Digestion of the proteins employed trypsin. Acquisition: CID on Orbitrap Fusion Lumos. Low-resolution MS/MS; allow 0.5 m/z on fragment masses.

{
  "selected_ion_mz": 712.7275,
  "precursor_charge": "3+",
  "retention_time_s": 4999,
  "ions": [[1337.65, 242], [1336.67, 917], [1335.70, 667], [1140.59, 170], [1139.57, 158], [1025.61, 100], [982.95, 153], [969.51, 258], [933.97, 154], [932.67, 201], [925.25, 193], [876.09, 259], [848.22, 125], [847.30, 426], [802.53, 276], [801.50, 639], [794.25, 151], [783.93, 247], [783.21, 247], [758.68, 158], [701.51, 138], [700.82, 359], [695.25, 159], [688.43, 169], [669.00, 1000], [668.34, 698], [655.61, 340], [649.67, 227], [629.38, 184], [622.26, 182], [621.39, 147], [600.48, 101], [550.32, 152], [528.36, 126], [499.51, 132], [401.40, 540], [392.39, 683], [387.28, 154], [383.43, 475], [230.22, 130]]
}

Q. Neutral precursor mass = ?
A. With 1.00728 as the proton mass, (m/z − 1.00728) × 3 = 2135.161 Da.

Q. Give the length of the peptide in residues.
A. Number of residues: 18.

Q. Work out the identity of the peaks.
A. 387.28 y3 | 401.40 b6^2+ | 499.51 b8^2+ | 550.32 y4 | 600.48 b10^2+ | 621.39 y5 | 655.61 y16^3+ | 668.34 y12^2+ | 758.68 b13^2+ | 794.25 b14^2+ | 801.50 b6 | 802.53 b6 isotope | 847.30 y13^2+ | 925.25 b16^2+ | 982.95 y16^2+ | 1139.57 y10 | 1335.70 y12

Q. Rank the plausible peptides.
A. ATTGLK(+229.16)PVDSGC(+57.02)VAYVLR - 0.99

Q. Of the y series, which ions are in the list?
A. y3, y4, y5, y10, y12, y13 and y16.

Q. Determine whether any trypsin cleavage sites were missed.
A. None present.

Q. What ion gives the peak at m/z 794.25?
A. That's b14^2+ at m/z 794.25, in other words the first 14 residues (ATTGLKPVDSGCVA), charge 2+.